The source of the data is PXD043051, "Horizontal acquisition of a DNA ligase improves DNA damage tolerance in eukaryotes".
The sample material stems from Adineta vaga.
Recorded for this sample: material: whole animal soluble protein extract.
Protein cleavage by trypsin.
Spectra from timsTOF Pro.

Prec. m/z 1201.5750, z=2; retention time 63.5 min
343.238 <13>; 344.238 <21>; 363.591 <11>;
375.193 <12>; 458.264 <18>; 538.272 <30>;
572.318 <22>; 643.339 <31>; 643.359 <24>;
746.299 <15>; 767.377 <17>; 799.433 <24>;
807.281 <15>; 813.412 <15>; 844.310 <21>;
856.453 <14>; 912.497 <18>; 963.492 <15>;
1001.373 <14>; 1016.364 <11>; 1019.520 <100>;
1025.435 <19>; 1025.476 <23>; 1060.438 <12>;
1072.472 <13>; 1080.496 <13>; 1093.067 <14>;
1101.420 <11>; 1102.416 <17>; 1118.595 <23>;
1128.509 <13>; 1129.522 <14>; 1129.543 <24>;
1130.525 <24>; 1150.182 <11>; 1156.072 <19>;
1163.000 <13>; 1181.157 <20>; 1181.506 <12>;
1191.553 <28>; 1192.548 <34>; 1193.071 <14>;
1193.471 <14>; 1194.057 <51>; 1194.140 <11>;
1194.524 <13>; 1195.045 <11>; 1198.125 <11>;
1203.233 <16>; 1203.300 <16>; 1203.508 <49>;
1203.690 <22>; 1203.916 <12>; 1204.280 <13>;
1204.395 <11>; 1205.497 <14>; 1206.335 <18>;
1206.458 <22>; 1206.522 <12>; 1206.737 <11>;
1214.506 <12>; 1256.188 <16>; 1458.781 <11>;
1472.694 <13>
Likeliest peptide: C(cam)SSEDLDHGVLAVGYGVANDPVK
Conf.: 99%
Modified residues: carbamidomethylation on C1
Monoisotopic mass: 2401.1220 Da
Matched intensity: 27%
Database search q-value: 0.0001
Order not fixed by the main ion series: C1-D5, L6-D7, V10-A12, G14-Y15, G16-V17, A18-N19, P21-V22
Matched peaks: {"343.238": "y3", "458.264": "y4", "643.339": "y6", "799.433": "y8", "807.281": "b7", "912.497": "y18(2+)", "1001.373": "b9", "1019.520": "y10", "1118.595": "y11", "1128.509": "b22(2+)", "1192.548": "precursor-H2O(2+)", "1193.071": "precursor-NH3(2+)", "1458.781": "y15"}